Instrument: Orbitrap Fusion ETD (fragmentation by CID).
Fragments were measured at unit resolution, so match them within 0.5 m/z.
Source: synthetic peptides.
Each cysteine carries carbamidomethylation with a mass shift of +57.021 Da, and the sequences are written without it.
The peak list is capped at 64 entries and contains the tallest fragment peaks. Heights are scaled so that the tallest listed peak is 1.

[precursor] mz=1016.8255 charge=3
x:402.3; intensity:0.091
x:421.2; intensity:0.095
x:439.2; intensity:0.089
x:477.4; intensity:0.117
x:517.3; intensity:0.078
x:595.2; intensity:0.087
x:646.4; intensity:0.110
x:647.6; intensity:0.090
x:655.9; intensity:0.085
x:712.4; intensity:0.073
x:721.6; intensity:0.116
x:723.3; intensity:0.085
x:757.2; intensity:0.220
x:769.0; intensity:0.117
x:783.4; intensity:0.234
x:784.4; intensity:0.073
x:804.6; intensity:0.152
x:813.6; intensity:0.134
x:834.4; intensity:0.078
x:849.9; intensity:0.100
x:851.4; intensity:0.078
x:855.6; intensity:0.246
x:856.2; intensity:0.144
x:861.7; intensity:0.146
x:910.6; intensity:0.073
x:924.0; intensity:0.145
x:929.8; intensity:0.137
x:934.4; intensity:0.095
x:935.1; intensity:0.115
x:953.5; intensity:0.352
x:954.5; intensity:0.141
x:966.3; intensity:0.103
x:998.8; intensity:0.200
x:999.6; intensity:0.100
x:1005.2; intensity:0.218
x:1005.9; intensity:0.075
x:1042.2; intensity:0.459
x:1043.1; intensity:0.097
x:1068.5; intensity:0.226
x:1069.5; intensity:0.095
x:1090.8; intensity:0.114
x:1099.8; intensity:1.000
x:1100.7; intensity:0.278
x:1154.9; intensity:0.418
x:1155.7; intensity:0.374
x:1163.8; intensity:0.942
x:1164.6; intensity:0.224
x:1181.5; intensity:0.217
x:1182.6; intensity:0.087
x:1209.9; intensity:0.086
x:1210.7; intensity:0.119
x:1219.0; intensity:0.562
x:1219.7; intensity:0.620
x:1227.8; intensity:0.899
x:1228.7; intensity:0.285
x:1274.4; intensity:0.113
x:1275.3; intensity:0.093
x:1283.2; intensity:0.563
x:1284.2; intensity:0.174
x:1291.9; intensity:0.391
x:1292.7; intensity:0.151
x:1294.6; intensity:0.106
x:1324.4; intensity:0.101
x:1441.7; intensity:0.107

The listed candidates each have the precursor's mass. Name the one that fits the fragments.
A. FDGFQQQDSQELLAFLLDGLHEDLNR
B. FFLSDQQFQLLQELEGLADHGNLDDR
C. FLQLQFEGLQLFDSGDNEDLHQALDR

Answer: A, FDGFQQQDSQELLAFLLDGLHEDLNR.

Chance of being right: 99%
Identified fragments:
1099.8  y19++
1163.8  y20++
1227.8  y21++
1042.2  y18++
1291.9  y22++
953.5  y8+
783.4  y6+
1068.5  y9+
757.2  y13++
1181.5  y10+ or b10+
998.8  y17++
804.6  b14++ or y14-H2O++
954.5  y8+ M+1
929.8  y24+++
813.6  y14++
477.4  y8++
769.0  b13++
721.6  y12++
646.4  y5+
1441.7  y12+
1294.6  y11+
966.3  b8+
1324.4  b23++
934.4  b16++ or y16++
1069.5  y9+ M+1
402.3  y3+
439.2  a4+
595.2  b5+
723.3  b6+
851.4  b7+
517.3  y4+
834.4  b7-NH3+
910.6  y23+++
784.4  y6+ M+1